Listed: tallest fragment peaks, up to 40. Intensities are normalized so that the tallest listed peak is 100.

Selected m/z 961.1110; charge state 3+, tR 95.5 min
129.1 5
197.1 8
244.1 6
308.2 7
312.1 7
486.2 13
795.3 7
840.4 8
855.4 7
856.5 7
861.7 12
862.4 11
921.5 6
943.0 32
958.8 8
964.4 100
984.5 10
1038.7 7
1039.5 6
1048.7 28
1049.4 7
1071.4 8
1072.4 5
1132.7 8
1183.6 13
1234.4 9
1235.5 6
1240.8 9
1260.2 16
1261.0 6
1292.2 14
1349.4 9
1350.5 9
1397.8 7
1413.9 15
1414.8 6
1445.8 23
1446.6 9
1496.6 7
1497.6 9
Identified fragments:
855.4: y6+
984.5: y7+ +E
1071.4: y8+ +S
1234.4: y9+ +Y
1349.4: y10+ +D
1496.6: y11+ +F
862.4: y13++ +KV
1132.7: y18++
1240.8: y20++ +DT
1260.2: b21-H2O++
1072.4: y8+ isotope
1235.5: y9+ isotope
1350.5: y10+ isotope
Best match: GTDQDTGIQLEKVFDYSEYW(diox)EVAR
Probability correct: 0.35
Precursor neutral mass: 2880.311 Da

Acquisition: Organism of origin: Xenopus laevis. Sample conditions: material: egg extract; extract: biotinylated H3.3 N-terminal tail peptide pull-down, streptavidin beads. Protein digestion was performed with trypsin. Instrument and fragmentation method: Orbitrap Fusion, HCD. Fragments were measured at unit resolution, so match them within 0.5 m/z.